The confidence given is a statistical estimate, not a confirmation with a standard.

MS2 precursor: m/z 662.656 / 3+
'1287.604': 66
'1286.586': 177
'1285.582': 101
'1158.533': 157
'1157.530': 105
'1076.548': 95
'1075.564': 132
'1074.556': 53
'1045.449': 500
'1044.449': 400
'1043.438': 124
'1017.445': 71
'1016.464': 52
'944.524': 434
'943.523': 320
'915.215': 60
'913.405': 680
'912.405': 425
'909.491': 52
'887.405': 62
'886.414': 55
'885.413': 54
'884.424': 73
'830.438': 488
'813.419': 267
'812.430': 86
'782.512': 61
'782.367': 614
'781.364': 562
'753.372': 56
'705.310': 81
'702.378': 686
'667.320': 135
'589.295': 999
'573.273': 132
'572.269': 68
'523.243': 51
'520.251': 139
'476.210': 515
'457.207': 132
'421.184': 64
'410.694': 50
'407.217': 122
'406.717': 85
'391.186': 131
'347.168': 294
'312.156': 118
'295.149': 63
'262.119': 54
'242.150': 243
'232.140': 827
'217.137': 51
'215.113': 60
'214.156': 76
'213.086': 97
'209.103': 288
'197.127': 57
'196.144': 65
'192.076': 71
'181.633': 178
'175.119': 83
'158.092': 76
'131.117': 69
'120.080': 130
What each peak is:
  120.080 immonium F
  158.092 y1-NH3
  175.119 y1
  209.103 b2
  213.086 int PD
  214.156 int LQ-CO
  215.113 y2-NH3
  232.140 y2
  242.150 int LQ
  262.119 int FN
  295.149 y5++
  312.156 int PDV
  347.168 y3
  391.186 b7++
  406.717 y7-H2O++
  421.184 b4
  476.210 y4
  520.251 b5
  572.269 y5-NH3
  589.295 y5
  667.320 b6
  702.378 y6
  753.372 a7
  781.364 b7
  812.430 y7-H2O
  830.438 y7
  912.405 b8
  943.523 y8
  1043.438 b9
  1074.556 y9
Leading candidate: AHPDVFNMMLQILEDGR, 0.99
Mods: none
Elemental formula: C86H136N24O26S2
Monoisotopic mass: 1984.9499 Da
Intensity explained: 58%
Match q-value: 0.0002
Observed mass: 1984.946 Da
Order not fixed by the main ion series: A1-H2, P3-D4

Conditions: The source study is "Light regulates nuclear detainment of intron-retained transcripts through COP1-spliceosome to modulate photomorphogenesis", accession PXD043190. The sample was sourced from Arabidopsis thaliana. Cleaved with trypsin. Acquired on Orbitrap Fusion with HCD.